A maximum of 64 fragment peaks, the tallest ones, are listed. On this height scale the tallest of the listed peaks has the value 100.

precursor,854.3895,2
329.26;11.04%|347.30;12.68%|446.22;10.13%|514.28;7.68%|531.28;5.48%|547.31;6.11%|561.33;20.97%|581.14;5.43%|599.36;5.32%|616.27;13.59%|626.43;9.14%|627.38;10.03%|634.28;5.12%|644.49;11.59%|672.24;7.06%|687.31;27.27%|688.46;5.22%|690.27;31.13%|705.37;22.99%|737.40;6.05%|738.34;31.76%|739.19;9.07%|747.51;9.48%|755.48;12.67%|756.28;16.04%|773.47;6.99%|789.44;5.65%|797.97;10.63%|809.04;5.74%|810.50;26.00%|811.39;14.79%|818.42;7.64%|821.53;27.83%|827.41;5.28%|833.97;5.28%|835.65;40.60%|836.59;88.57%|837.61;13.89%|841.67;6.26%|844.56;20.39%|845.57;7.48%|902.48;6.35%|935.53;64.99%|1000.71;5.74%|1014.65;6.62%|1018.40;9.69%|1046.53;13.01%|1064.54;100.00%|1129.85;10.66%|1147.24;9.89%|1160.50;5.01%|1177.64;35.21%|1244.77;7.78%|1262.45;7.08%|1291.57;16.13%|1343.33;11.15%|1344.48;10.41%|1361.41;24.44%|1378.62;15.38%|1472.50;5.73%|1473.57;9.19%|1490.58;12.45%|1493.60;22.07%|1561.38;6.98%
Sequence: ITDSNLENMEDVEAK (99%)
PTMs: none | Molecular formula: C69H114N18O30S | Precursor mass error: -1.4 ppm | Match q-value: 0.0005 | Species: Saccharomyces cerevisiae | Observed mass: 1706.764 Da
Assigned peaks:
329.26;11.04% [y3-H2O]|347.30;12.68% [y3]|446.22;10.13% [y4]|514.28;7.68% [b5-NH3]|531.28;5.48% [b5]|547.31;6.11% [unknown]|561.33;20.97% [y5]|581.14;5.43% [unknown]|599.36;5.32% [unknown]|616.27;13.59% [a6]|626.43;9.14% [b6-H2O]|627.38;10.03% [b6-NH3]|634.28;5.12% [unknown]|644.49;11.59% [b6]|672.24;7.06% [y6-H2O]|687.31;27.27% [unknown]|688.46;5.22% [unknown]|690.27;31.13% [y6]|705.37;22.99% [unknown]|737.40;6.05% [unknown]|738.34;31.76% [y13-H2O(2+)]|739.19;9.07% [unknown]|747.51;9.48% [y13(2+)]|755.48;12.67% [b7-H2O]|756.28;16.04% [b7-NH3]|773.47;6.99% [b7]|789.44;5.65% [unknown]|797.97;10.63% [y14(2+)]|809.04;5.74% [unknown]|810.50;26.00% [unknown]|811.39;14.79% [unknown]|818.42;7.64% [unknown]|821.53;27.83% [y7]|827.41;5.28% [unknown]|833.97;5.28% [unknown]|835.65;40.60% [unknown]|836.59;88.57% [unknown]|837.61;13.89% [unknown]|841.67;6.26% [unknown]|844.56;20.39% [unknown]|845.57;7.48% [unknown]|902.48;6.35% [unknown]|935.53;64.99% [y8]|1000.71;5.74% [unknown]|1014.65;6.62% [unknown]|1018.40;9.69% [b9]|1046.53;13.01% [y9-H2O]|1064.54;100.00% [y9]|1129.85;10.66% [unknown]|1147.24;9.89% [unknown]|1160.50;5.01% [y10-NH3]|1177.64;35.21% [y10]|1244.77;7.78% [unknown]|1262.45;7.08% [b11]|1291.57;16.13% [y11]|1343.33;11.15% [unknown]|1344.48;10.41% [unknown]|1361.41;24.44% [unknown]|1378.62;15.38% [y12]|1472.50;5.73% [b13-H2O]|1473.57;9.19% [b13-NH3]|1490.58;12.45% [b13]|1493.60;22.07% [y13]|1561.38;6.98% [unknown]

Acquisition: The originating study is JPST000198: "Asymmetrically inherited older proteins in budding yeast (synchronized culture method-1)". Sample organism: Saccharomyces cerevisiae. Sample details: material: daughter cells; treatment: alpha-factor synchronization; time: one cell cycle after G1 release; fraction: fraction 1. For digestion, trypsin was used. The instrument in this experiment was LTQ Orbitrap. Low-resolution MS/MS; allow 0.5 m/z on fragment masses.